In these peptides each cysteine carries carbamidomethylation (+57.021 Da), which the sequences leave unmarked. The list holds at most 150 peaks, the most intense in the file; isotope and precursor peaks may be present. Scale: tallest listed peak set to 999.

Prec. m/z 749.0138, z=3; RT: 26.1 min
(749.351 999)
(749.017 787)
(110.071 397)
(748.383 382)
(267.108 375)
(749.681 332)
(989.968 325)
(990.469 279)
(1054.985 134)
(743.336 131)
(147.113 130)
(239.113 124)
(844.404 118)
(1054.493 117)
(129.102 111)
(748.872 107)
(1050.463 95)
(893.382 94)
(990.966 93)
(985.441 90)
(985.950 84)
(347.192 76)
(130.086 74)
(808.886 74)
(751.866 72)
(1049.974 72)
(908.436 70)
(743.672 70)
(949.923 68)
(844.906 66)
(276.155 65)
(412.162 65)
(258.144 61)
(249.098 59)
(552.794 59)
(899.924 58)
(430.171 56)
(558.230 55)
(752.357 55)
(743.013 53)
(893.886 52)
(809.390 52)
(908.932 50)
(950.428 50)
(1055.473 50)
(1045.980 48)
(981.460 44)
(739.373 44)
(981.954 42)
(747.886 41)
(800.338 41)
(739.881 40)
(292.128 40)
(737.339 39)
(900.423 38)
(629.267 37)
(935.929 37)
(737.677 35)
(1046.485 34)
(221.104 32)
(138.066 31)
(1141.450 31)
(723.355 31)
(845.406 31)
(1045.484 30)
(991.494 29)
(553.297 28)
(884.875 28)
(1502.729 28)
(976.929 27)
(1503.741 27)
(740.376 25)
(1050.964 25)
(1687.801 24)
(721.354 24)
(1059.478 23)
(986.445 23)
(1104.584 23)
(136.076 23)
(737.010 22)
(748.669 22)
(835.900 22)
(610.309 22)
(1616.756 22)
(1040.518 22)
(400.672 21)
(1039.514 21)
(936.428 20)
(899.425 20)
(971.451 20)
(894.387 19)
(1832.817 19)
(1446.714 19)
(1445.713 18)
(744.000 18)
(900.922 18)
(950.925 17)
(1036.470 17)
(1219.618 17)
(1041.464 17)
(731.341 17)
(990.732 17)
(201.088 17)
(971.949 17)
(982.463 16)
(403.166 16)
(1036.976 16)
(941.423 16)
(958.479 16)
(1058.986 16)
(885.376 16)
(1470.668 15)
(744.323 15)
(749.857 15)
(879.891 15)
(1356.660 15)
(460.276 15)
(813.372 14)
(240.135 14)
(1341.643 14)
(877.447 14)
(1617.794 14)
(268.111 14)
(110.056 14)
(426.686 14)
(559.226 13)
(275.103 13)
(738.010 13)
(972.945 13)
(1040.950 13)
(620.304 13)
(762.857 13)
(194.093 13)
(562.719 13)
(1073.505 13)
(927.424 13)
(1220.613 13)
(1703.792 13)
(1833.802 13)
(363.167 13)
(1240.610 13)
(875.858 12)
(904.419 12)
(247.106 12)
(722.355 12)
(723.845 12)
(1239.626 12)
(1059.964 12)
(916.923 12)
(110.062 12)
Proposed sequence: HEYQANGPEDLNRTCIAEK
Assignment confidence: almost certain
Close rivals: n/a
PTMs: only the fixed ones | Molecular formula: C93H145N29O34S | Theoretical neutral mass: 2244.0229 Da | Mass error: -1.5 ppm | Intensity explained: 79% | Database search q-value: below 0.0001 | Observed mass: 2244.020 Da
Peak assignments:
| m/z | ion |
|---|---|
| 147.113 | y1 |
| 276.155 | y2 |
| 347.192 | y3 |
| 460.276 | y4 |
| 620.304 | y5 |
| 721.354 | y6 |
| 877.447 | y7 |
| 991.494 | y8 |
| 1104.584 | y9 |
| 552.794 | y9²⁺ |
| 1219.618 | y10 |
| 610.309 | y10²⁺ |
| 1445.713 | y12 |
| 723.355 | y12²⁺ |
| 1502.729 | y13 |
| 751.866 | y13²⁺ |
| 1616.756 | y14 |
| 808.886 | y14²⁺ |
| 1687.801 | y15 |
| 844.404 | y15²⁺ |
| 908.436 | y16²⁺ |
| 989.968 | y17²⁺ |
| 1054.493 | y18²⁺ |
| 267.108 | b2 |
| 430.171 | b3 |
| 558.230 | b4 |
| 629.267 | b5 |
| 800.338 | b7 |
| 400.672 | b7²⁺ |
| 1141.450 | b10 |
| 813.372 | b14²⁺ |
| 893.382 | b15²⁺ |
| 949.923 | b16²⁺ |
| 985.441 | b17²⁺ |
| 1049.974 | b18²⁺ |
| 129.102 | y1-H2O |
| 130.086 | y1-NH3 |
| 258.144 | y2-H2O |
| 835.900 | y15-NH3²⁺ |
| 899.425 | y16-H2O²⁺ |
| 899.924 | y16-NH3²⁺ |
| 981.460 | y17-NH3²⁺ |
| 1045.484 | y18-H2O²⁺ |
| 1045.980 | y18-NH3²⁺ |
| 249.098 | b2-H2O |
| 412.162 | b3-H2O |
| 562.719 | b10-NH3²⁺ |
| 884.875 | b15-NH3²⁺ |
| 941.423 | b16-NH3²⁺ |
| 976.929 | b17-NH3²⁺ |
| 1040.950 | b18-H2O²⁺ |
| 1041.464 | b18-NH3²⁺ |
| 239.113 | a2 |
| 743.013 | precursor-H2O³⁺ |
| 743.336 | precursor-NH3³⁺ |
| 749.017 | precursor³⁺ |
| 201.088 | int(AE) |
| 292.128 | int(YQ) |
| 363.167 | int(YQA) |
| 110.071 | immonium H |
| 136.076 | immonium Y |
| 268.111 | b2 iso1 |
| 553.297 | y9²⁺ iso1 |
| 722.355 | y6 iso1 |
| 743.672 | precursor-NH3³⁺ iso1 |
| 744.000 | precursor-NH3³⁺ iso2 |
| 749.351 | precursor³⁺ iso1 |
| 749.681 | precursor³⁺ iso2 |
| 809.390 | y14²⁺ iso1 |
| 844.906 | y15²⁺ iso1 |
| 845.406 | y15²⁺ iso2 |
| 885.376 | b15-NH3²⁺ iso1 |
| 893.886 | b15²⁺ iso1 |
| 894.387 | b15²⁺ iso2 |
| 900.423 | y16-NH3²⁺ iso1 |
| 900.922 | y16-NH3²⁺ iso2 |
| 908.932 | y16²⁺ iso1 |
| 950.428 | b16²⁺ iso1 |
| 950.925 | b16²⁺ iso2 |
| 981.954 | y17-NH3²⁺ iso1 |
| 982.463 | y17-NH3²⁺ iso2 |
| 985.950 | b17²⁺ iso1 |
| 986.445 | b17²⁺ iso2 |
| 990.469 | y17²⁺ iso1 |
| 990.966 | y17²⁺ iso2 |
| 1046.485 | y18-NH3²⁺ iso1 |
| 1220.613 | y10 iso1 |
| 1446.714 | y12 iso1 |
| 1503.741 | y13 iso1 |

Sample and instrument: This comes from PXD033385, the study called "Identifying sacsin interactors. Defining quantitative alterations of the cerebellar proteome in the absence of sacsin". The study's record names Homo sapiens and Mus musculus. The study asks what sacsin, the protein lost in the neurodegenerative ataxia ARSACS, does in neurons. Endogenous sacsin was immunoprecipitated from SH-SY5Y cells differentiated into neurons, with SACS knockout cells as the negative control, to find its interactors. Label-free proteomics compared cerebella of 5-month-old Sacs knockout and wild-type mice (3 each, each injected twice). Sample details: strain: C57BL/6; material: cerebellum; genotype: Sacs knockout; extract: whole tissue lysate (8 M urea); method: Orbitrap Exploris 480. The digest was prepared with trypsin. Fragmentation method: HCD.